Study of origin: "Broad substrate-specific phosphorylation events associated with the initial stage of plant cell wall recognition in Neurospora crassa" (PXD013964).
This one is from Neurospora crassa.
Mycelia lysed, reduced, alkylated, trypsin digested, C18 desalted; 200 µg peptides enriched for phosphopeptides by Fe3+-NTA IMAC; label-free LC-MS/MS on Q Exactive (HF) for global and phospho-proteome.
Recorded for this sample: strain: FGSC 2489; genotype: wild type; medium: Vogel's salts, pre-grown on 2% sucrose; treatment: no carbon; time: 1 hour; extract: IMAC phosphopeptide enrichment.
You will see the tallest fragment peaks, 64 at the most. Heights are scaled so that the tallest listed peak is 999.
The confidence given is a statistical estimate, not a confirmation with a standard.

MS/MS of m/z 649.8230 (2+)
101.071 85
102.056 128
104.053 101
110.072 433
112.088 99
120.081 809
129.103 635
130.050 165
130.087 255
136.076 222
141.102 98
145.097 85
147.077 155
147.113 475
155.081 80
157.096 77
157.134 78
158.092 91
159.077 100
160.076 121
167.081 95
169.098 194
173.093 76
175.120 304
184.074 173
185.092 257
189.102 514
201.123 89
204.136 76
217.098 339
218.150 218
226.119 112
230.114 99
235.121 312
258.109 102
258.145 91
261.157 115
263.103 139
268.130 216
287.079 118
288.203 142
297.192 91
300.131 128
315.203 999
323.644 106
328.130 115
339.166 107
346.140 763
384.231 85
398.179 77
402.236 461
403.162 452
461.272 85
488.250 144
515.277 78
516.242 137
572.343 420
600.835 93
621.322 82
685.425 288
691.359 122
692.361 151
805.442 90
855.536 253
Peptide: S(+79.97)FEGLLGLSPAK [0.99]
Modifications: phosphorylation on S1
Monoisotopic mass: 1297.6319 Da
Matched intensity: 59%
Observed mass: 1297.631 Da
Identified fragments:
101.071 85 unassigned
102.056 128 imm E
104.053 101 unassigned
110.072 433 unassigned
112.088 99 unassigned
120.081 809 imm F
129.103 635 y1-H2O
130.050 165 unassigned
130.087 255 y1-NH3
136.076 222 unassigned
141.102 98 int. PA-CO
145.097 85 unassigned
147.077 155 unassigned
147.113 475 y1
155.081 80 unassigned
157.096 77 int. SP-CO
157.134 78 unassigned
158.092 91 unassigned
159.077 100 unassigned
160.076 121 unassigned
167.081 95 int. SP-H2O
169.098 194 int. PA
173.093 76 unassigned
175.120 304 unassigned
184.074 173 unassigned
185.092 257 int. SP
189.102 514 unassigned
201.123 89 y2-NH3
204.136 76 unassigned
217.098 339 b2-H3PO4
218.150 218 y2
226.119 112 unassigned
230.114 99 unassigned
235.121 312 unassigned
258.109 102 unassigned
258.145 91 int. GLS
261.157 115 unassigned
263.103 139 unassigned
268.130 216 unassigned
287.079 118 a2
288.203 142 unassigned
297.192 91 y3-H2O
300.131 128 unassigned
315.203 999 y3
323.644 106 unassigned
328.130 115 unassigned
339.166 107 unassigned
346.140 763 b3-H3PO4
384.231 85 y4-H2O
398.179 77 unassigned
402.236 461 y4
403.162 452 b4-H3PO4
461.272 85 unassigned
488.250 144 unassigned
515.277 78 unassigned
516.242 137 b5-H3PO4
572.343 420 y6
600.835 93 parent-H3PO4^2
621.322 82 unassigned
685.425 288 y7
691.359 122 unassigned
692.361 151 unassigned
805.442 90 unassigned
855.536 253 y9